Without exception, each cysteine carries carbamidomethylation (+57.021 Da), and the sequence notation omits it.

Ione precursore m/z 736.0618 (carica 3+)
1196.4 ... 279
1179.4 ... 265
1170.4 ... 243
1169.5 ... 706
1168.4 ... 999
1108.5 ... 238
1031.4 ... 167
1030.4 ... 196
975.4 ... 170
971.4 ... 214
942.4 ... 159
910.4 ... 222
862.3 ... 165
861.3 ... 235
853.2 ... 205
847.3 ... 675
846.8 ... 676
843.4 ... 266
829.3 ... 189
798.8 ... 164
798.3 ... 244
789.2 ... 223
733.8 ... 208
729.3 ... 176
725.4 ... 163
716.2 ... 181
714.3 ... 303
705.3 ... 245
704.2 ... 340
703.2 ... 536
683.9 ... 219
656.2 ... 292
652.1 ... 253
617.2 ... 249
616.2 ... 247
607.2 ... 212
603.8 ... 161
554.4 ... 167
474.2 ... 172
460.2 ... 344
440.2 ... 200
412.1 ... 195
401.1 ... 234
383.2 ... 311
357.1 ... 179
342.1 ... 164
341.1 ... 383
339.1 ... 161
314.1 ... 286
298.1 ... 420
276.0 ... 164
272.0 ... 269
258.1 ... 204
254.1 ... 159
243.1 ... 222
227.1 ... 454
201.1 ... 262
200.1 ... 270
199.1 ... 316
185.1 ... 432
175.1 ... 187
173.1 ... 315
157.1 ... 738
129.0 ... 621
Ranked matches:
#1 AISLEPESSIAHQNLGVALEK	highly likely
Mass error: -0.2 ppm
Bonds covered: 14 of 20
Protein: Glycosyl transferase, family 2 (Tery_1492, Q115P5)
Position in protein: 140-160
Taxon: Trichodesmium erythraeum
Precursor neutral mass: 2205.164 Da
Residues the ladder does not order: A1-I2, L4-E5, S8-I10, G16-V17, A18-L19
Identified fragments: 276.0 -> y2, 460.2 -> y4, 616.2 -> y6, 729.3 -> y7, 843.4 -> y8, 971.4 -> y9, 1108.5 -> y10, 1179.4 -> y11, 733.8 -> y14++, 798.3 -> y15++, 846.8 -> y16++, 185.1 -> b2, 272.0 -> b3, 1030.4 -> b20++, 129.0 -> y1-H2O, 254.1 -> b3-H2O, 157.1 -> a2, 357.1 -> a4

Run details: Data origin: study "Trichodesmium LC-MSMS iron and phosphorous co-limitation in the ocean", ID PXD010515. The sample was obtained from Trichodesmium erythraeum IMS101. Sample details: strain: IMS101. Proteins were cut into peptides with trypsin. Spectrometer: Orbitrap Fusion. Fragments were measured at unit resolution, so match them within 0.5 m/z.